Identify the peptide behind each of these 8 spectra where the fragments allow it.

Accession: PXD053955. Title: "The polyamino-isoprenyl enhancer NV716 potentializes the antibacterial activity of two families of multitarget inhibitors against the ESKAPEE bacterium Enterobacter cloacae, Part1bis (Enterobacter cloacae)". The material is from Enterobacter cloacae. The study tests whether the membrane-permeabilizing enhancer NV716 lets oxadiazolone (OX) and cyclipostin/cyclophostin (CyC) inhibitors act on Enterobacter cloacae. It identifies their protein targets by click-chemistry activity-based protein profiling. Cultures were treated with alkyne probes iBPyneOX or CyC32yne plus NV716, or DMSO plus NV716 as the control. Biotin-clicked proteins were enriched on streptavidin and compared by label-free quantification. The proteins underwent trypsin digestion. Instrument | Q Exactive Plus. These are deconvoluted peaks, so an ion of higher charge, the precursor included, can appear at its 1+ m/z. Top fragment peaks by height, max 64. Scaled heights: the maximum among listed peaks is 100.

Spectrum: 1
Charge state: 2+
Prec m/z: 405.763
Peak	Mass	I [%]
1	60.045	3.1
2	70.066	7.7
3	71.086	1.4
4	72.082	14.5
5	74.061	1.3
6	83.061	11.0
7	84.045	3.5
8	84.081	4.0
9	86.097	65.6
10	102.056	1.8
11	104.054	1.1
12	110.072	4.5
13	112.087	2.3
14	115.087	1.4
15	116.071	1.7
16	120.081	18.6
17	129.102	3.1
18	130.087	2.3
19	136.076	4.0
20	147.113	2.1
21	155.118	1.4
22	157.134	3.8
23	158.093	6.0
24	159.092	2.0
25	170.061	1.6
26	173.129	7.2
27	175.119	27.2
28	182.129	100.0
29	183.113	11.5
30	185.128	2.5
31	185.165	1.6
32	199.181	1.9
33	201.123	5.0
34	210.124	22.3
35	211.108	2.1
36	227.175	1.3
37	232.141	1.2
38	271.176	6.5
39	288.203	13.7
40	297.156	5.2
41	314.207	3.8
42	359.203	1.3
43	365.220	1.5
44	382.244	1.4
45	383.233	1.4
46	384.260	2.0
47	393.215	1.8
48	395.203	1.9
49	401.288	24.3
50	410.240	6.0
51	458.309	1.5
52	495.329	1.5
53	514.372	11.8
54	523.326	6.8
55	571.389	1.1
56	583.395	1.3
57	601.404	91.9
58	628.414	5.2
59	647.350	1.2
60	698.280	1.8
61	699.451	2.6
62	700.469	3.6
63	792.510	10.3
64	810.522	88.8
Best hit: no confident match

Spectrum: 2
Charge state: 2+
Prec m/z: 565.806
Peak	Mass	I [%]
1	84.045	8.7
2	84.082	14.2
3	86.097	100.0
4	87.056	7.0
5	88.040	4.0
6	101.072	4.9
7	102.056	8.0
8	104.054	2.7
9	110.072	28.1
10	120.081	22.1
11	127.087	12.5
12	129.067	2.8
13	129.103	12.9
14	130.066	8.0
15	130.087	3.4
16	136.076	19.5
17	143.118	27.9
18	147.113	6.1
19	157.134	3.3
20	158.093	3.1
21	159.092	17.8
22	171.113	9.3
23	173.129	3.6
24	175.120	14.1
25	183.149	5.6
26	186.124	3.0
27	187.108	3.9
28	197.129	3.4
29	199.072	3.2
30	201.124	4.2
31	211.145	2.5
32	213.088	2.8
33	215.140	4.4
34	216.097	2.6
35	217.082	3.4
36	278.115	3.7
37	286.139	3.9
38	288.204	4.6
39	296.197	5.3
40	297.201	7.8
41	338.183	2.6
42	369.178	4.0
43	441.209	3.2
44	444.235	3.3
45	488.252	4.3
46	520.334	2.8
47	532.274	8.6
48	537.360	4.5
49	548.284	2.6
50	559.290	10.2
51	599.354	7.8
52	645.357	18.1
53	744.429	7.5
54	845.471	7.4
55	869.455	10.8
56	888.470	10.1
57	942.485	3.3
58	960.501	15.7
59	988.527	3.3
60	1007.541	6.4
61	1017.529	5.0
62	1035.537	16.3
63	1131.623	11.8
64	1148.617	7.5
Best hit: GIDTVLS[Formyl]ELR, 90%
Annotated peaks: [(84.045, "immonium E-H2O"), (86.097, "immonium L/I"), (88.040, "immonium D"), (102.056, "immonium E"), (143.118, "a2"), (158.093, "y1-NH3"), (171.113, "b2"), (175.120, "y1"), (286.139, "b3"), (288.204, "y2"), (369.178, "b4-H2O"), (532.274, "y4"), (645.357, "y5"), (744.429, "y6"), (845.471, "y7"), (942.485, "y8-H2O"), (960.501, "y8")]

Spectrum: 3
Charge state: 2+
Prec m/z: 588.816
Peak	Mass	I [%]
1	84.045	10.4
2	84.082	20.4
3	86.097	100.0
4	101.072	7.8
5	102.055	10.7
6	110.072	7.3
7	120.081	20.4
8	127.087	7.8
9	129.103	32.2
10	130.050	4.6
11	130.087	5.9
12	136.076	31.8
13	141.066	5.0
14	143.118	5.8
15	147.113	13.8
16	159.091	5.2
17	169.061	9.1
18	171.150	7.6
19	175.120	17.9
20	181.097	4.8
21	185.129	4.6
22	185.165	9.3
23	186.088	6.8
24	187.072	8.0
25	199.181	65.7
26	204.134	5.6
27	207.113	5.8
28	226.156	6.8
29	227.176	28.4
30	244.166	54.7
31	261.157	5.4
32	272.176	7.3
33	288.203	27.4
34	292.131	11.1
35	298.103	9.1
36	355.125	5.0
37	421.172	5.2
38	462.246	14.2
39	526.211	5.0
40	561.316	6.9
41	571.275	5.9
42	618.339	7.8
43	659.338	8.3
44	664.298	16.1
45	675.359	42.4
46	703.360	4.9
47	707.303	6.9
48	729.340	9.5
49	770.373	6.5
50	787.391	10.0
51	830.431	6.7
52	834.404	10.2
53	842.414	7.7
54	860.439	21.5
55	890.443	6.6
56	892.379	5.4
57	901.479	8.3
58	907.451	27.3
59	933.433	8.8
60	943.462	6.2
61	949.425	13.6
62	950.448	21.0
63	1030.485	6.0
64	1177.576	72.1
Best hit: ILYQEK[Carbamyl]DPK, 90%
Annotated peaks: [(84.045, "immonium E-H2O"), (84.082, "immonium K-NH3"), (86.097, "immonium L/I"), (101.072, "immonium Q"), (102.055, "immonium E"), (129.103, "y1-H2O"), (130.087, "y1-NH3"), (136.076, "immonium Y"), (147.113, "y1"), (199.181, "a2"), (226.156, "y2-H2O"), (227.176, "b2"), (244.166, "y2"), (421.172, "internal YQE"), (659.338, "y5"), (770.373, "y6-NH3"), (787.391, "y6"), (933.433, "y7-NH3")]

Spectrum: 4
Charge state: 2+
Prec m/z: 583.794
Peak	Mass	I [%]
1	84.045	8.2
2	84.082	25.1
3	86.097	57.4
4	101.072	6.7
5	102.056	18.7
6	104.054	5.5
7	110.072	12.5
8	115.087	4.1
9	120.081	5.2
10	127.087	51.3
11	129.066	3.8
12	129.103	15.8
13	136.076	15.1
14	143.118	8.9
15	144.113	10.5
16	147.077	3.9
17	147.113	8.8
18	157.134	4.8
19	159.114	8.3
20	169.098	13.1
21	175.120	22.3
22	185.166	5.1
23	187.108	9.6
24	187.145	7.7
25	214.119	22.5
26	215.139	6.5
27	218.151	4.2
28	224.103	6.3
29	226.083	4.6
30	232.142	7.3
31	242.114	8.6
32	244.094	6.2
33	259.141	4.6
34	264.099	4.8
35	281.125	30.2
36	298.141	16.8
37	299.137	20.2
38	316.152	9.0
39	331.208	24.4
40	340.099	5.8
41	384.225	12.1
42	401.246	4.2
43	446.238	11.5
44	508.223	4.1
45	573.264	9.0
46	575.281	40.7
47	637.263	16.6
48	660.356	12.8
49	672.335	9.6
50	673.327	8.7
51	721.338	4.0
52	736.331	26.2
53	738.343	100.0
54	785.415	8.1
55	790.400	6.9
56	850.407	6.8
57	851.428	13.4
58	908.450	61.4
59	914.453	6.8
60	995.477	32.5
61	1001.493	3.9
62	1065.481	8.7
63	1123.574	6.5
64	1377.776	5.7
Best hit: K[Carbamyl]SGLYEDGVR, 75% / [Carbamyl]-KSGLYEDGVR, 15%
The peaks do not settle the modification site.
Annotated peaks for the leading candidate: [(84.045, "immonium E-H2O"), (86.097, "immonium L/I"), (102.056, "immonium E"), (136.076, "immonium Y"), (144.113, "a1"), (175.120, "y1"), (242.114, "b2-NH3"), (259.141, "b2"), (299.137, "b3-NH3"), (331.208, "y3"), (446.238, "y4"), (575.281, "y5"), (738.343, "y6"), (851.428, "y7"), (908.450, "y8"), (995.477, "y9")]

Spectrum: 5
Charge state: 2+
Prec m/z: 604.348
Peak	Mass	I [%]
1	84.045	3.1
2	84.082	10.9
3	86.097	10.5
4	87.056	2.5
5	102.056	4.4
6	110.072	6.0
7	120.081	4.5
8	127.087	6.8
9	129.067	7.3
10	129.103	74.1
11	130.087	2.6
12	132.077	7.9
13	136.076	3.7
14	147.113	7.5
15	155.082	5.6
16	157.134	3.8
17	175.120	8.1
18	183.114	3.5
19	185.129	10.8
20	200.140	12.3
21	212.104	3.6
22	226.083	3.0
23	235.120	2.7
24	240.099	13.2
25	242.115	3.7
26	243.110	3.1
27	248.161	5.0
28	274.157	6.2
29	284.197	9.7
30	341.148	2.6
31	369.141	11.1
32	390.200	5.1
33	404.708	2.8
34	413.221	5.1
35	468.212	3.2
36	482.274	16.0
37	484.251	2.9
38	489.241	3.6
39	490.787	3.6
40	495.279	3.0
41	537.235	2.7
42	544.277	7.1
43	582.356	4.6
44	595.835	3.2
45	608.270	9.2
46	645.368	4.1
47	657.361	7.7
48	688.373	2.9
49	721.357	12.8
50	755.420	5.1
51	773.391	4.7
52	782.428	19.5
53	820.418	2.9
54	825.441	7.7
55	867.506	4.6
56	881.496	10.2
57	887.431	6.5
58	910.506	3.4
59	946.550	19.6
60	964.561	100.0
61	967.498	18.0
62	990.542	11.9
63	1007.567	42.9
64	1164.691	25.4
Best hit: LAVVHDK[Carbamyl]QVR, 15% / [Carbamyl]-LAVVHDKQVR, 10% / anything else, 75%
The peaks do not settle the modification site.
Annotated peaks for the leading candidate: [(84.045, "immonium Q-NH3"), (86.097, "immonium L/I"), (110.072, "immonium H"), (157.134, "a2"), (175.120, "y1"), (185.129, "b2"), (284.197, "b3"), (404.708, "y6-NH3^2+"), (413.221, "y6^2+"), (595.835, "parent-NH3^2+"), (688.373, "y5"), (825.441, "y6")]

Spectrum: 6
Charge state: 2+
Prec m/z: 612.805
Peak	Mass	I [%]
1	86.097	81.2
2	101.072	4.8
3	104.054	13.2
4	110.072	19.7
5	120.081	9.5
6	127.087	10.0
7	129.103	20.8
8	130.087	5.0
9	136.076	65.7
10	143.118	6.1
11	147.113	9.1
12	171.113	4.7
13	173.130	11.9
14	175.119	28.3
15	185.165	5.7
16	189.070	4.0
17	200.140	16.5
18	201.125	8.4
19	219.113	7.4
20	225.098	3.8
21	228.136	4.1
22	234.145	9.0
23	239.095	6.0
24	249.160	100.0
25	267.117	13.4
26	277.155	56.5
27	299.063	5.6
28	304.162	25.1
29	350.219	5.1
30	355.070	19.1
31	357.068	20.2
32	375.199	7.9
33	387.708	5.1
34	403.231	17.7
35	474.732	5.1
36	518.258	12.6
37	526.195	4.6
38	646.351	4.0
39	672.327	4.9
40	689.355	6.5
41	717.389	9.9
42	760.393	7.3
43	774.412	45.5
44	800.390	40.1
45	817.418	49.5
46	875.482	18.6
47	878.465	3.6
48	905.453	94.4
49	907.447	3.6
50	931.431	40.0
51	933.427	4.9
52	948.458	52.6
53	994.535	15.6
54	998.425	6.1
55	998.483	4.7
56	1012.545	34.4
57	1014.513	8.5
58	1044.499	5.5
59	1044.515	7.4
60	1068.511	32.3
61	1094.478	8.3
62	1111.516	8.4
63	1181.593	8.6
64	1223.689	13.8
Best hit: unidentified

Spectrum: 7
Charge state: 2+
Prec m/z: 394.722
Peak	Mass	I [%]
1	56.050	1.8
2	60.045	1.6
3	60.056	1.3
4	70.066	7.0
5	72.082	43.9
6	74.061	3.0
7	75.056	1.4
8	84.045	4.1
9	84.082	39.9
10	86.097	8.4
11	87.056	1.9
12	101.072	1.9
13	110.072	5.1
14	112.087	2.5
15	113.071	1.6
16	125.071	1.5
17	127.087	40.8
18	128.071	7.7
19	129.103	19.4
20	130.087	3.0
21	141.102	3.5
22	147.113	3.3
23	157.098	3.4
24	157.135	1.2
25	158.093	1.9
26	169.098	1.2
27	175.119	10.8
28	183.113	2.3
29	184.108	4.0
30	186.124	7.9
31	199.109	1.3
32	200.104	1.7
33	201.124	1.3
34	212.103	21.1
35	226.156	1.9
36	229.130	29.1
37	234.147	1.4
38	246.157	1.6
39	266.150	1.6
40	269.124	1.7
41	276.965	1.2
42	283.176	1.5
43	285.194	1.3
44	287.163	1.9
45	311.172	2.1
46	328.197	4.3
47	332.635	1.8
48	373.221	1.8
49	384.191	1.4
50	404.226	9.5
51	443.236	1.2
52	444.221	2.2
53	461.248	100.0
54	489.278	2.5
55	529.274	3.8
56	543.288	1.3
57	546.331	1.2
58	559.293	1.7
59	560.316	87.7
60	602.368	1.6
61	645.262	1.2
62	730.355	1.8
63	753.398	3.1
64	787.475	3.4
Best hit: GK[Carbamyl]VGGTAR, 70% / [Carbamyl]-GKVGGTAR, 20%
The peaks do not settle the modification site.
Annotated peaks for the leading candidate: [(72.082, "immonium V"), (74.061, "immonium T"), (112.087, "immonium R-NH3"), (129.103, "internal VG-CO"), (157.098, "internal VG"), (158.093, "y1-NH3"), (175.119, "y1"), (184.108, "b4-H2O^2+"), (212.103, "b2-NH3"), (229.130, "b2"), (246.157, "y2"), (311.172, "b3-NH3"), (328.197, "b3"), (404.226, "y4"), (443.236, "y5-H2O"), (444.221, "y5-NH3"), (461.248, "y5"), (543.288, "b6"), (560.316, "y6")]

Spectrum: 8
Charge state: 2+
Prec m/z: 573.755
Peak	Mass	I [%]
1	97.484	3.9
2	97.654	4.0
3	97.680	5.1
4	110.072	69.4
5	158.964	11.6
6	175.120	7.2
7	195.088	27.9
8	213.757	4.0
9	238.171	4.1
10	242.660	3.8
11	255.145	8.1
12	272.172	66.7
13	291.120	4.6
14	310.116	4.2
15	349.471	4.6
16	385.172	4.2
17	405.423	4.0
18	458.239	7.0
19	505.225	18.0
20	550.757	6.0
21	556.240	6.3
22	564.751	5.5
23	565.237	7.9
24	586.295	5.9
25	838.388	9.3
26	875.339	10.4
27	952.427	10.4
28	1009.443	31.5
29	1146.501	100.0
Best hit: HGNS[Formyl]HQGEPR, 90%
Annotated peaks: [(110.072, "immonium H"), (175.120, "y1"), (195.088, "b2"), (255.145, "y2-NH3"), (272.172, "y2"), (291.120, "b3-H2O"), (458.239, "y4"), (505.225, "y9^2+"), (564.751, "parent-H2O^2+"), (565.237, "parent-NH3^2+"), (586.295, "y5"), (838.388, "y7"), (875.339, "b8"), (952.427, "y8"), (1009.443, "y9"), (1146.501, "parent")]